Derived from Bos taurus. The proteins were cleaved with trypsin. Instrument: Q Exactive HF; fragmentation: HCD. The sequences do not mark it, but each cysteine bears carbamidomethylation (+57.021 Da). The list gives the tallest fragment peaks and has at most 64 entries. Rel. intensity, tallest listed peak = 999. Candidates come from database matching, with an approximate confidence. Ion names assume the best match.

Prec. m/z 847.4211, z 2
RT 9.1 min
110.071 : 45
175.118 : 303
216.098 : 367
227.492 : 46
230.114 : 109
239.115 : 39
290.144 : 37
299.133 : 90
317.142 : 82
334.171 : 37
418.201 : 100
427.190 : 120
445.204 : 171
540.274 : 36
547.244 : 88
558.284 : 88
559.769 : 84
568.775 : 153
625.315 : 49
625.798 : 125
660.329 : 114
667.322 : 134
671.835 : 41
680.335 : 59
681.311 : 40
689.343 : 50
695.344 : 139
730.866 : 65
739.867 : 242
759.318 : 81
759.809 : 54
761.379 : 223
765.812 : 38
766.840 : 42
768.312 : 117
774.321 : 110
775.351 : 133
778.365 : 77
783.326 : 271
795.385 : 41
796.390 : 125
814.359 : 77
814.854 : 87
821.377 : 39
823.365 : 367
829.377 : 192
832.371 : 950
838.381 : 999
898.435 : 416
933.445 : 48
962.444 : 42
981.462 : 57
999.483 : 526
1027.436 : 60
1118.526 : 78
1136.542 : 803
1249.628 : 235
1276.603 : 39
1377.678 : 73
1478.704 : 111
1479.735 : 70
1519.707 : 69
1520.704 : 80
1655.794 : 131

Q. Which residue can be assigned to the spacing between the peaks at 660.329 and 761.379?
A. The residue mass of threonine (T) is 101.048, which matches the gap of 101.050.

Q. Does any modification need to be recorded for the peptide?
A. None.

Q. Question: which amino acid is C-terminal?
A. R, arginine.

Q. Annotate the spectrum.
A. 175.118 [y1], 290.144 [y2], 418.201 [y3], 547.244 [y4], 660.329 [y5], 761.379 [y6], 898.435 [y7], 999.483 [y8], 1136.542 [y9], 568.775 [y9²⁺], 1249.628 [y10], 625.315 [y10²⁺], 1377.678 [y11], 689.343 [y11²⁺], 739.867 [y12²⁺], 216.098 [b2], 317.142 [b3], 445.204 [b4], 558.284 [b5], 695.344 [b6], 796.390 [b7], 933.445 [b8], 1519.707 [b13], 981.462 [y8-H2O], 1118.526 [y9-H2O], 559.769 [y9-H2O²⁺], 680.335 [y11-H2O²⁺], 730.866 [y12-H2O²⁺], 795.385 [y13-NH3²⁺], 299.133 [b3-H2O], 427.190 [b4-H2O], 540.274 [b5-H2O], 230.114 [QT internal], 239.115 [HT internal], 110.071 [immonium H], 1520.704 [b13 isotope]

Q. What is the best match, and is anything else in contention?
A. SQTQIHTHTLEQDR (near certain)